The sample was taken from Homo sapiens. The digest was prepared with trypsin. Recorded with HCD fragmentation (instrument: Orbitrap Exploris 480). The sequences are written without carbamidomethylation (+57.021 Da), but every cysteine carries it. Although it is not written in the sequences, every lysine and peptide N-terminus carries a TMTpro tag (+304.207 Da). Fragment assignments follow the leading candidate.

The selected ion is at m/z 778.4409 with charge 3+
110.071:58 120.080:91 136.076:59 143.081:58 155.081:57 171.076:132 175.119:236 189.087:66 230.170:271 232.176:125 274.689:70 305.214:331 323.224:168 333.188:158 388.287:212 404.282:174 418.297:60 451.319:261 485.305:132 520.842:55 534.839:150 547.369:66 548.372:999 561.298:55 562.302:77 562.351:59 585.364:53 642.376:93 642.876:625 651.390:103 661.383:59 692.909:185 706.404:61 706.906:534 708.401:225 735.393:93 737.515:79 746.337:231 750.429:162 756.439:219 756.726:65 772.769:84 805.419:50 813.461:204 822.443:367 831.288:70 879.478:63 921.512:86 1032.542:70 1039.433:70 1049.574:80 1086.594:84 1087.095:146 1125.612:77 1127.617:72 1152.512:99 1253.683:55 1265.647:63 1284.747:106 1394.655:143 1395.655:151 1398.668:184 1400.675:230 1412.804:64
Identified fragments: 451.319 (y1); 548.372 (y2); 274.689 (y2²⁺); 708.401 (y3); 822.443 (y4); 921.512 (y5); 1049.574 (y6); 1265.647 (y8); 737.515 (b1); 485.305 (b3²⁺); 534.839 (b4²⁺); 585.364 (b5²⁺); 1284.747 (b6); 642.876 (b6²⁺); 1412.804 (b7); 706.906 (b7²⁺); 756.439 (b8²⁺); 813.461 (b9²⁺); 805.419 (y4-NH3); 1032.542 (y6-NH3); 772.769 (prec-NH3³⁺); 305.214 (intact tag)
Call: KMTVTDQVNCPK
Conf.: 99%
Also possible: n/a
Modifications: only the fixed ones; Theoretical neutral mass: 2332.3065 Da; Backbone bonds with an ion: 10 of 11; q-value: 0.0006; Protein match: Apolipoprotein D (APOD, P05090); Position in protein: 176-187; Taxon: Homo sapiens; Observed mass: 2332.301 Da; Stretches of unproven order: M2-T3